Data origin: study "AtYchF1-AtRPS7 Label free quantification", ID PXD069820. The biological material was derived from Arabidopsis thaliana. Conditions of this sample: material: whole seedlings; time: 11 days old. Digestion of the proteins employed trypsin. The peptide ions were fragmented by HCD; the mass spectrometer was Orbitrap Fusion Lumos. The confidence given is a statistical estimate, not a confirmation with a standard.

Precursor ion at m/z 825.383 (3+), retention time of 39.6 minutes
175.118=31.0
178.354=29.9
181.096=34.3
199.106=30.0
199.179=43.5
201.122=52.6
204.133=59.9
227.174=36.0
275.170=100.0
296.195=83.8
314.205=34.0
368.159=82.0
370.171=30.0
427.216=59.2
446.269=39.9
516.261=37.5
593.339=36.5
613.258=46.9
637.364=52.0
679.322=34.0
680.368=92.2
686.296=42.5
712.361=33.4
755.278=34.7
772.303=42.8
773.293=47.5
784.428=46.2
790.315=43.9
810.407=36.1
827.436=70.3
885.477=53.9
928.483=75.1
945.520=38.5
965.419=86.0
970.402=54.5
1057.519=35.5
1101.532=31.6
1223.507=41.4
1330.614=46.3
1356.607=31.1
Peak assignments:
y3	275.17
y6	680.37
y8	928.48
y7	827.44
y2	204.13
int. PTID	427.22
b10-H2O	970.40
b7-NH3	613.26
b8	790.32
b8-H2O	772.30
y4	446.27
y5	593.34
y7-NH3	810.41
y9	1057.52
int. PT-H2O	181.10
y13-NH3	1356.61
int. PT	199.11
b5-H2O	370.17
Peptide call: GTGTANQC[+57.0215]PTIDGGSETFSFK[+43.0058]AGK
How sure: low
Neutral mass: 2473.127 Da